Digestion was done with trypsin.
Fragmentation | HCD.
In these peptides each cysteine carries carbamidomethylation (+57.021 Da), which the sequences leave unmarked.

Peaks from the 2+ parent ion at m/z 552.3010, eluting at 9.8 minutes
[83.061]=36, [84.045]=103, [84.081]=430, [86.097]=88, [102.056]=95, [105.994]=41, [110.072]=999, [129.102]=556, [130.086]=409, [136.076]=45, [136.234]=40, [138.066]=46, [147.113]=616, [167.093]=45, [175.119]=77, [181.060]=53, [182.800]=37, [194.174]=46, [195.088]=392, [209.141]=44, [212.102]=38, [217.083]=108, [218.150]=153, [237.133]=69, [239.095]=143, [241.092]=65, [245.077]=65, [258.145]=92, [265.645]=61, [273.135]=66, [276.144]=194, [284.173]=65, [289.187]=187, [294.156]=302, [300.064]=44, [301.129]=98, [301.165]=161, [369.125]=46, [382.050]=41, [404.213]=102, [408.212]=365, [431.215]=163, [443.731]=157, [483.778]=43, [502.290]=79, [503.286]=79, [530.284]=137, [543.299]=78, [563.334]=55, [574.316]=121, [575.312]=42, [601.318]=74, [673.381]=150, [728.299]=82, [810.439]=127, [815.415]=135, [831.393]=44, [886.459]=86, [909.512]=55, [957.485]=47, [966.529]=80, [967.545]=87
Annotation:
H immonium 110.072
y1 147.113
y1-18 129.102
K-17 immonium 84.081
y1-17 130.086
b2 195.088
b8^2 408.212
b3 294.156
b3-18 276.144
y3 289.187
b4 431.215
b6^2 301.165
b9^2 443.731
y2 218.150
y7 673.381
b5 530.284
b8 815.415
y8 810.439
y6 574.316
y4 404.213
b9 886.459
y10 966.529
a5 502.290
y5 503.286
p-18^2 543.299
b6 601.318
internal-VH 237.133
b5^2 265.645
y9 909.512
b10 957.485
a2 167.093
internal-VH-28 209.141
y10^2 483.778
Proposed peptide: HGVHVAVDAAK (very high, 99%)
Modified residues: none; Chemical formula: C48H78N16O14; Error: -0.8 ppm; Explained intensity: 78%; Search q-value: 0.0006; Observed mass: 1102.587 Da; Order taken from the database: none